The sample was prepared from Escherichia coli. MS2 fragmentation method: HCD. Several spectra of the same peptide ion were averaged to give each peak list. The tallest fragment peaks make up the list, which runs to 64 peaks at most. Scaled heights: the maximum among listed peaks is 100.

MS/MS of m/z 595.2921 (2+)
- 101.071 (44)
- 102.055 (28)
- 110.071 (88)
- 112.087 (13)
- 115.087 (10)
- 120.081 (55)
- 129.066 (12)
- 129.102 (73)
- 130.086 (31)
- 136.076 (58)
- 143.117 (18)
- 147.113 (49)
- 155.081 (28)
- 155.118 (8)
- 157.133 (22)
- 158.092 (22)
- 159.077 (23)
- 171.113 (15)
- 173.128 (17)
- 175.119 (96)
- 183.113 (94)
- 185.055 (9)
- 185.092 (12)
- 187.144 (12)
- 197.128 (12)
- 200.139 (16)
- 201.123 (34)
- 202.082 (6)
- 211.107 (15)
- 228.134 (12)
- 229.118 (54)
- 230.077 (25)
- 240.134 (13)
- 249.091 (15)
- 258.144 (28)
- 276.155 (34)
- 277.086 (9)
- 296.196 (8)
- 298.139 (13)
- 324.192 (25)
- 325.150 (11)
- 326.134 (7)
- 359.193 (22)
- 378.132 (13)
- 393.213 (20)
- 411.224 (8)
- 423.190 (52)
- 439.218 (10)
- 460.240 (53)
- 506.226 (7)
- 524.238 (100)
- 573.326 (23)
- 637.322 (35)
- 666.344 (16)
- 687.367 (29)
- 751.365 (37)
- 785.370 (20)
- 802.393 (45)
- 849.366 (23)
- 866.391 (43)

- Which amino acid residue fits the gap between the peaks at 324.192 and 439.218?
  Observed difference: 115.026. Matching residue: aspartate (D). Residue mass: 115.027.

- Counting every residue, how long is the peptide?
  It has 10 residues.

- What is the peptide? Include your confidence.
  Q[Gln->pyro-Glu]VLDNLTM[Oxidation]EK
Probability correct: 0.99

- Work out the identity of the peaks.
  102.055 -> immonium E, 129.102 -> y1-H2O, 130.086 -> y1-NH3, 147.113 -> y1, 183.113 -> a2, 211.107 -> b2, 258.144 -> y2-H2O, 276.155 -> y2, 296.196 -> a3, 324.192 -> b3, 359.193 -> y3-CH4SO, 378.132 -> internal TM[Oxidation]E, 411.224 -> a4, 423.190 -> y3, 439.218 -> b4, 460.240 -> y4-CH4SO, 506.226 -> y4-H2O, 524.238 -> y4, 573.326 -> y5-CH4SO, 637.322 -> y5, 666.344 -> b6, 687.367 -> y6-CH4SO, 751.365 -> y6, 802.393 -> y7-CH4SO, 849.366 -> y7-NH3, 866.391 -> y7

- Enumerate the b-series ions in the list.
  b2, b3, b4 and b6.